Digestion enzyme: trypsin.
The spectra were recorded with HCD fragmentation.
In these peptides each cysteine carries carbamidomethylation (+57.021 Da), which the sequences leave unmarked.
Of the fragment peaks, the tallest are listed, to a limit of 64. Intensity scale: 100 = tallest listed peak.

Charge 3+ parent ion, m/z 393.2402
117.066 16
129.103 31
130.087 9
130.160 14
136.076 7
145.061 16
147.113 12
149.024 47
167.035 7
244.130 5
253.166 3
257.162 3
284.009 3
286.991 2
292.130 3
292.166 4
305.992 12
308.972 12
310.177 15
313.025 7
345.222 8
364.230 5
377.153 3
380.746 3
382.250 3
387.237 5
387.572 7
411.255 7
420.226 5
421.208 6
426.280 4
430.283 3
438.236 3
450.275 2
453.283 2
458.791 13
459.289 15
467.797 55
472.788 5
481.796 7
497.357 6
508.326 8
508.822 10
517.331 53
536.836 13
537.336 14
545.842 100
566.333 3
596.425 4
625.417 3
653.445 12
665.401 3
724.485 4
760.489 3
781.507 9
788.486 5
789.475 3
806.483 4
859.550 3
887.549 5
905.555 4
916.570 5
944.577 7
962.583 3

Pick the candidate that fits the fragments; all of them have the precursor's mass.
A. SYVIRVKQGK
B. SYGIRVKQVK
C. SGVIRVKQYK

Selected: C, SGVIRVKQYK. Ion types: b and y; matched: 3 for A, 3 for B and 12 for C.

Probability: 0.99
Fragment annotation:
545.842: y9^2+
467.797: y7^2+
517.331: y8^2+
129.103: y1-H2O
145.061: b2
117.066: a2
310.177: y2
147.113: y1
508.822: y8-NH3^2+
130.087: y1-NH3
345.222: y8^3+
411.255: y6^2+
136.076: immonium Y
497.357: int(IRVK)
421.208: y3-NH3
364.230: y9^3+
244.130: b3
420.226: y3-H2O
387.237: p-H2O^3+
426.280: int(GVIR)
292.166: y2-H2O
566.333: y4
438.236: y3
665.401: y5
257.162: b5^2+
292.130: int(QY)